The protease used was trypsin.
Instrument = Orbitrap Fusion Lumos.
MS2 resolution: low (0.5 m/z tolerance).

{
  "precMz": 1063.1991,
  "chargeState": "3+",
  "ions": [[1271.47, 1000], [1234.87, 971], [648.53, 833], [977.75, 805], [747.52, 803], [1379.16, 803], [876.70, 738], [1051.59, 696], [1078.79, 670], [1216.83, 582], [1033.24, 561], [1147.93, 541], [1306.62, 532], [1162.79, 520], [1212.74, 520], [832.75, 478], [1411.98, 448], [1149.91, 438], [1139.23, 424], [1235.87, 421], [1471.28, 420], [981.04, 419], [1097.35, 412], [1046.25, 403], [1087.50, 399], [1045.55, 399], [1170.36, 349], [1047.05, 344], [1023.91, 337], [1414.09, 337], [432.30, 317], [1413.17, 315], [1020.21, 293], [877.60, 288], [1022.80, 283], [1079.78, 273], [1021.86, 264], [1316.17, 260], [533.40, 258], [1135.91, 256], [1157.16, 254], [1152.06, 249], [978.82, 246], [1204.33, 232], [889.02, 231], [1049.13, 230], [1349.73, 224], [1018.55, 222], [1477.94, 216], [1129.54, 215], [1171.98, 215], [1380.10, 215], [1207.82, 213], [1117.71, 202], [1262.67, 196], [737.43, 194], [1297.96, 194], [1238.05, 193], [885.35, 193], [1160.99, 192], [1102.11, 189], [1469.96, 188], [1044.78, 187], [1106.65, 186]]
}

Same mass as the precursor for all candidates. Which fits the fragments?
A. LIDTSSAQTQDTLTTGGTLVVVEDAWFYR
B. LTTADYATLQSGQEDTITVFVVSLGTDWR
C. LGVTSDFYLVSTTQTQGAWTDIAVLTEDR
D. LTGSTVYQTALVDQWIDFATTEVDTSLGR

Option D: LTGSTVYQTALVDQWIDFATTEVDTSLGR. Ion types: b and y; matched: 3 for A, 3 for B, 2 for C and 14 for D.

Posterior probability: 99%
Peak identities: 533.40 y5; 648.53 y6; 747.52 y7; 832.75 b15 2+; 876.70 y8; 877.60 y8 iso1; 977.75 y9; 978.82 y9 iso1; 1020.21 b18 2+; 1022.80 b10; 1078.79 y10; 1079.78 y10 iso1; 1097.35 b20-H2O 2+; 1135.91 b11; 1147.93 b21-H2O 2+; 1149.91 y11; 1160.99 y21-H2O 2+; 1234.87 b12; 1235.87 b12 iso1; 1379.16 b25 2+; 1411.98 y13; 1413.17 y13 iso1; 1469.96 b27-H2O 2+; 1477.94 b14